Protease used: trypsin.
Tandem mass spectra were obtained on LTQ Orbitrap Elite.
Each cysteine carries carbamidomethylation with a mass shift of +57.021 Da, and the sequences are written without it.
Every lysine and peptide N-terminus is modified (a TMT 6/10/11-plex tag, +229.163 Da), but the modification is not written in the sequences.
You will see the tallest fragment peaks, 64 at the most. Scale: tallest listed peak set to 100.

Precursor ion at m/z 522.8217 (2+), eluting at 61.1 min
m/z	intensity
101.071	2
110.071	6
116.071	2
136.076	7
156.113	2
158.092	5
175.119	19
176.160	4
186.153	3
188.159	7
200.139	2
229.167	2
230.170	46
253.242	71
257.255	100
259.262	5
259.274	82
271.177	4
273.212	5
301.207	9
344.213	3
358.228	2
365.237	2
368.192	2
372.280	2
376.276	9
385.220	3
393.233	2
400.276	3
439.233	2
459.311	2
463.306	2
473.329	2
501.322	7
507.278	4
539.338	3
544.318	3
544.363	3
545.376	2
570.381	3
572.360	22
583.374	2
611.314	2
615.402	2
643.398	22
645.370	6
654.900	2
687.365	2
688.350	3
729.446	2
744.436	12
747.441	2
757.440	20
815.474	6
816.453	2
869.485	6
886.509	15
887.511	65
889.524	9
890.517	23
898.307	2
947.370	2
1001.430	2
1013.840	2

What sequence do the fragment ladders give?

The precursor ion at m/z 522.8217 carries charge 2+, so its neutral mass is 1043.629 Da.

Here is the y series, read from the C-terminus and starting from water plus a proton (19.018):
y1 175.119: +156.101 = R
y ion 544.318: +369.199 = a gap (residues unknown)
y ion 645.370: +101.052 = T
y ion 744.436: +99.066 = V
Difference between MH+ and the last y ion: 300.20 = A with the terminal +229.16

b ions in order from the N-terminus, measured from a proton (1.007):
b1 301.207: +300.200 = A with the terminal +229.16
b2 400.276: +99.069 = V
b3 501.322: +101.046 = T
b4 572.360: +71.038 = A
b5 643.398: +71.038 = A
b6 757.440: +114.042 = N
Subtracting water and the last b ion from MH+: 269.19 = a gap that may be L/I + R (this step gives no order)

b 757.440 plus y 175.119 differs from the neutral mass plus two protons by 113.08 = L/I

Matched to AVTAANLR, 1043.629 Da calc. The mass differences alone cannot distinguish L from I.

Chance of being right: 99%
Interpreted peaks: 158.092 is y1-17 | 175.119 is y1 | 230.170 is intact tag | 271.177 is y2-17 | 273.212 is a1 | 301.207 is b1 | 372.280 is a2 | 385.220 is y3-17 | 400.276 is b2 | 473.329 is a3 | 501.322 is b3 | 544.318 is y5 | 544.363 is a4 | 572.360 is b4 | 615.402 is a5 | 643.398 is b5 | 645.370 is y6 | 729.446 is a6 | 744.436 is y7 | 757.440 is b6